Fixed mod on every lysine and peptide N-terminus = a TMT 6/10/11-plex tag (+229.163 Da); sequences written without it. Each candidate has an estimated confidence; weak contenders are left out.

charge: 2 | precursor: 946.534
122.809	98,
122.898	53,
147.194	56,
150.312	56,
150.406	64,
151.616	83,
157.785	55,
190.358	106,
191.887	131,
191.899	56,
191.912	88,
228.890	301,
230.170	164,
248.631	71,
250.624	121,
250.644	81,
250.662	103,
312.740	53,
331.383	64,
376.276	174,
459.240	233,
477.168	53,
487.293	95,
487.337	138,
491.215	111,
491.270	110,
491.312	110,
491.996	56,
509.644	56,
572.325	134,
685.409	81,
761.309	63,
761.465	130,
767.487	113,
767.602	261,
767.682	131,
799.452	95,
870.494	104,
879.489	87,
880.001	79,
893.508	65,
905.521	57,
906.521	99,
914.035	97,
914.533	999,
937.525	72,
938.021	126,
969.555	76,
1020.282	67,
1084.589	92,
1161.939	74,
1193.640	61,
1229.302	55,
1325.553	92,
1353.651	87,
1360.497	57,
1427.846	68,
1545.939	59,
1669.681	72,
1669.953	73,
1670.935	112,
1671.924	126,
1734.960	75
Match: NDLLNAVDAM(+15.99)LTK
Confidence in the match: secure, 99%
Formula: C76[13C]8H144N18[15N]2O26S
Calculated mass: 1891.0490 Da
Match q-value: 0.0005
Precursor neutral mass: 1891.053 Da
Stretches of unproven order: N1-D2, A9-T12
Assignments:
914.533: prec-CH4SO(2+)
459.240: b2
376.276: y1
230.170: whole tag
572.325: b3
938.021: prec-NH3(2+)
870.494: b6
799.452: b5
1084.589: b8
685.409: b4
969.555: b7
937.525: prec-H2O(2+)

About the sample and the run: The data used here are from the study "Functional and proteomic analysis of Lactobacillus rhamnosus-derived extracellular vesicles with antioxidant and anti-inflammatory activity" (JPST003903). Material from Lacticaseibacillus rhamnosus was analysed. The sample: strain: BS-Pro-8 (KCTC 15876BP); material: bacterial vesicles (extracellular vesicles and cell-derived vesicles, pooled); method: TMT 6-plex, nano-LC C18, Orbitrap Exploris 480; tmt channels: extracellular vesicles and cell-derived vesicles. Proteins were proteolysed with trypsin. Fragmentation type: HCD.